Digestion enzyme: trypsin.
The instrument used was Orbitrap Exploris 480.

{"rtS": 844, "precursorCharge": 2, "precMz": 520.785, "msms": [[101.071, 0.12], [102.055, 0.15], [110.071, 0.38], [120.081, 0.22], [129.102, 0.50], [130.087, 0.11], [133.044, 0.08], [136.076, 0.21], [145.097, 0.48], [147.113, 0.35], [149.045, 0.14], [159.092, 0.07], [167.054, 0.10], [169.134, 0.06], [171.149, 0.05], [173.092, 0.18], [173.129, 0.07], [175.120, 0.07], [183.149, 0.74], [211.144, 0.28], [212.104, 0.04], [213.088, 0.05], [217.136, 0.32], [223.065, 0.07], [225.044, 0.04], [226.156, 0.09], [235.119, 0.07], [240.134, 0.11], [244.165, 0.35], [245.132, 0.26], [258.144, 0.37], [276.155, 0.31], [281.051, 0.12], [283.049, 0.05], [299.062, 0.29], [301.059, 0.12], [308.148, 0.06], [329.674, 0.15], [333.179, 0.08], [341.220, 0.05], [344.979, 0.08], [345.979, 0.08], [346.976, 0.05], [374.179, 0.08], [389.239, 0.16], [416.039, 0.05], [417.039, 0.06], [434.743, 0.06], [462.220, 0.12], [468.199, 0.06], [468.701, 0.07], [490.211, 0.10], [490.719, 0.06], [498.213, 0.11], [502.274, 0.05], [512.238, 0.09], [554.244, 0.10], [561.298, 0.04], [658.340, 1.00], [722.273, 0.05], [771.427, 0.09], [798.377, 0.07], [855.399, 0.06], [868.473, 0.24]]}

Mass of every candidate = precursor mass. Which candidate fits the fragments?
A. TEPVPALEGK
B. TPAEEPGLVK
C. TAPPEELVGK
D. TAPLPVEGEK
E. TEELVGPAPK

Final answer: D, TAPLPVEGEK. Matching the b and y ions to the spectrum gives 2 for A, 2 for B, 5 for C, 10 for D and 3 for E.

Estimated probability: 0.99
Labelled peaks: immonium E = 102.055; y1-H2O = 129.102; y1-NH3 = 130.087; a2 = 145.097; y1 = 147.113; b2 = 173.092; y2-H2O = 258.144; y2 = 276.155; y6 2+ = 329.674; y3 = 333.179; y8 2+ = 434.743; y4 = 462.220; PVEGE internal = 512.238; y6 = 658.340; y7 = 771.427; y8 = 868.473